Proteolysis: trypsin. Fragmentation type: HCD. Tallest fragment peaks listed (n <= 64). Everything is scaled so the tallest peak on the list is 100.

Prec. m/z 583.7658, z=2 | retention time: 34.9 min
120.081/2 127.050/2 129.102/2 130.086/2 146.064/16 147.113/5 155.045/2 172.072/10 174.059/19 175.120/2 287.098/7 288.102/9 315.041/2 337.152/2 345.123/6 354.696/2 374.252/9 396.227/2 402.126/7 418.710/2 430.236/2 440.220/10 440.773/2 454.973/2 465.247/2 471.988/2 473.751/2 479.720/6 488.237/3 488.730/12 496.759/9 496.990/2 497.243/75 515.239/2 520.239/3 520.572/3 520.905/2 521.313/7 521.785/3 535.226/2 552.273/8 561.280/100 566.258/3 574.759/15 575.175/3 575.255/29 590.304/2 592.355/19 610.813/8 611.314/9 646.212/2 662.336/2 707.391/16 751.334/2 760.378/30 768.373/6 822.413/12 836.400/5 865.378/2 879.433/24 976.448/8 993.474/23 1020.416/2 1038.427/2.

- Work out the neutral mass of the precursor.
  Multiplying (m/z − 1.00728) by 2 gives a neutral mass of 1165.517 Da.

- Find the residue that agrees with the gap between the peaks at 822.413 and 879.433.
  Gap of 57.020 observed, consistent with residue mass 57.021 for glycine (G).

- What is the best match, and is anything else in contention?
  {"[+42.0106]-MNGDDAFAKR": "high, 99%"}

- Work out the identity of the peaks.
  * 120.081 = imm F
* 146.064 = a1
* 172.072 = int NG
* 174.059 = b1
* 175.120 = y1
* 287.098 = int NGD
* 288.102 = b2
* 345.123 = b3
* 374.252 = y3
* 402.126 = int NGDD
* 440.220 = y8^2
* 488.237 = y9-H2O^2
* 488.730 = y9-NH3^2
* 497.243 = y9^2
* 521.313 = y4
* 574.759 = precursor-H2O^2
* 575.175 = b5
* 575.255 = precursor-NH3^2
* 592.355 = y5
* 646.212 = b6
* 707.391 = y6
* 822.413 = y7
* 879.433 = y8
* 976.448 = y9-NH3
* 993.474 = y9